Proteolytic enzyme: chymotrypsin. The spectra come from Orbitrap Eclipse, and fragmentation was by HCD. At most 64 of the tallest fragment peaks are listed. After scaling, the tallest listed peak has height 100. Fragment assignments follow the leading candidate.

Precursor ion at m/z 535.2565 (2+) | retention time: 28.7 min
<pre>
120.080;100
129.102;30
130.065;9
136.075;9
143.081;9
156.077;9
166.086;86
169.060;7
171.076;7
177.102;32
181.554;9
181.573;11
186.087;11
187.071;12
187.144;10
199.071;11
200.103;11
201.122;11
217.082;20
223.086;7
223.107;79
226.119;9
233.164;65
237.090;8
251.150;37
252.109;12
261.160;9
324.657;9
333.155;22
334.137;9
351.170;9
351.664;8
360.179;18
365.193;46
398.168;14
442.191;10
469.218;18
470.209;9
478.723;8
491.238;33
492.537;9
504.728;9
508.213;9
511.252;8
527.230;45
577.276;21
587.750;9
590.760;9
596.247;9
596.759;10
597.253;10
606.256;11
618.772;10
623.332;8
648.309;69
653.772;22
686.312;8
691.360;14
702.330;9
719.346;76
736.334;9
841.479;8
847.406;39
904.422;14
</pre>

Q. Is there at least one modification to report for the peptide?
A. Nope.

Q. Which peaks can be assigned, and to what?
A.
166.086 y1 +F
223.107 y2 +G
351.170 y3 +Q
251.150 b2 +LH
365.193 b3 +N
577.276 b5 +PD
648.309 b6 +A
324.657 b6^2
719.346 b7 +A
360.179 b7^2
847.406 b8 +Q
904.422 b9 +G
333.155 y3-18
334.137 y3-17
351.664 b7-17^2
143.081 internal-AA
186.087 internal-QG
187.071 internal-DA
200.103 internal-AQ
252.109 internal-HN
398.168 internal-NPDA
120.080 imm F

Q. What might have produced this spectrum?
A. LHNPDAAQGF - 0.99

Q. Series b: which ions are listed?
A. b2, b3, b5, b6, b7, b8 and b9.

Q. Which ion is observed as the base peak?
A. At m/z 120.080: imm F, corresponding to the immonium ion of phenylalanine.

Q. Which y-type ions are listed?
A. y1, y2 and y3.